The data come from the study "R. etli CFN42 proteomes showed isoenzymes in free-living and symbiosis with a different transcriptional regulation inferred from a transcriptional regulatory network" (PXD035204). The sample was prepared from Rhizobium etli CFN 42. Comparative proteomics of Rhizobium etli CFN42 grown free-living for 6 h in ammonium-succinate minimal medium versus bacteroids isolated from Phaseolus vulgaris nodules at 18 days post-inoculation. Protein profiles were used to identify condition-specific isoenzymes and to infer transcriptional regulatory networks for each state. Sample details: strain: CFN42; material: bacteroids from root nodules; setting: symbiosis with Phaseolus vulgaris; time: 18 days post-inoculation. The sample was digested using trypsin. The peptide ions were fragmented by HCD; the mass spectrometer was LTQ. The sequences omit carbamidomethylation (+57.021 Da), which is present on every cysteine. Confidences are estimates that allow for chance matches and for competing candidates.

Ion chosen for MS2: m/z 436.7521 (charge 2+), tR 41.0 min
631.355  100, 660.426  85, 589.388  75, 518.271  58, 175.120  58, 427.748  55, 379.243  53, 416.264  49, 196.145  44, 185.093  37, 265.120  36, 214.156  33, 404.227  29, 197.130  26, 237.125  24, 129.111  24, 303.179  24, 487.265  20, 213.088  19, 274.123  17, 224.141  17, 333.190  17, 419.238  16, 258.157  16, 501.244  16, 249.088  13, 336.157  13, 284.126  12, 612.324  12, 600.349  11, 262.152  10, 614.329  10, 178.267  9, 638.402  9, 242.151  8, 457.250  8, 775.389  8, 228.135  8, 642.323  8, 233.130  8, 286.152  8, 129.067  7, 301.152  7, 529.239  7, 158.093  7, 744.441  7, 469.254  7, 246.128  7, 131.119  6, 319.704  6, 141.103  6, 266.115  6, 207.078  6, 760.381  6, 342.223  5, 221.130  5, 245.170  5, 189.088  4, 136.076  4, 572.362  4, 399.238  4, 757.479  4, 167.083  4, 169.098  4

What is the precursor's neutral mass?
The calculation (m/z − 1.00728) × 2 returns 871.490 Da.

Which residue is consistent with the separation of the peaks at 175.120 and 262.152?
Gap: 87.032 | Match: serine (S) | Residue mass: 87.032

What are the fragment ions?
- 158.093: y1-NH3
- 175.120: y1
- 214.156: a2
- 224.141: b2-H2O
- 242.151: b2
- 262.152: y2
- 333.190: y3
- 404.227: y4
- 427.748: parent-H2O++
- 501.244: y5-NH3
- 518.271: y5
- 614.329: y6-NH3
- 631.355: y6
- 744.441: y7

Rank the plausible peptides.
QILNAASR, probability 99%

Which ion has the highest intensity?
Ion y6 is the peak at m/z 631.355: the last 6 residues (LNAASR), charge 1+.

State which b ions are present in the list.
b2.

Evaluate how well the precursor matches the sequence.
Theoretical m/z 436.7511; mass error +2.4 ppm.

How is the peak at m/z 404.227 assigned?
The identity of the m/z 404.227 peak is y4: the last 4 residues (AASR), charge 1+.